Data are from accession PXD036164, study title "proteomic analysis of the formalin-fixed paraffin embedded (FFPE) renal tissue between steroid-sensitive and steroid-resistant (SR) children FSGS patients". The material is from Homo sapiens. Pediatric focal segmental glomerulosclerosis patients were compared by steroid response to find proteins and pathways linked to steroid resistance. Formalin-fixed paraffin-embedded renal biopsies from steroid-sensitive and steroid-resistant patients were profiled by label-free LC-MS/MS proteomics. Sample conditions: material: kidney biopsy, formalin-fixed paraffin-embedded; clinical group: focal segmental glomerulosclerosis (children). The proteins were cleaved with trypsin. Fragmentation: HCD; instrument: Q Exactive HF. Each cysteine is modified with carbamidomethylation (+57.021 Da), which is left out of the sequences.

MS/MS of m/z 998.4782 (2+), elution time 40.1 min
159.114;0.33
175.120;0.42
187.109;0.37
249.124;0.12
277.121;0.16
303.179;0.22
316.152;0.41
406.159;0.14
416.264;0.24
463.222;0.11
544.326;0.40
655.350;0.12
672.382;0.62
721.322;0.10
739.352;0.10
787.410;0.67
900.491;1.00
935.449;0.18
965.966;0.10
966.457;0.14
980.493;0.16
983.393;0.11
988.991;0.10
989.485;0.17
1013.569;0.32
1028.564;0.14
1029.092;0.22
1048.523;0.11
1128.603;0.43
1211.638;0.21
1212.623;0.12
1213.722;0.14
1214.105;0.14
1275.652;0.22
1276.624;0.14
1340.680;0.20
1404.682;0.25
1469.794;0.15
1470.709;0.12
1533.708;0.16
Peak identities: 175.120 y1, 303.179 y2, 416.264 y3, 544.326 y5, 672.382 y6, 787.410 y7, 900.491 y8, 1013.569 y9, 1128.603 y10, 1275.652 y11, 1404.682 y12, 187.109 b2, 316.152 b3, 463.222 b4, 655.350 y6-NH3, 1211.638 y11-CH4SO, 1340.680 y12-CH4SO, 159.114 a2, 249.124 int. EF-CO, 277.121 int. EF
Plausible peptides:
  SVEFEEM(ox)DILDQGALQR - confident, 99%
Mods: oxidation on M7 | Monoisotopic mass: 1994.9255 Da | Precursor error: +8.2 ppm | Backbone bonds with an ion: 14 of 16 | From protein: UDP-glucose 4-epimerase (GALE, Q14376) | Taxon: Homo sapiens | Precursor neutral mass: 1994.942 Da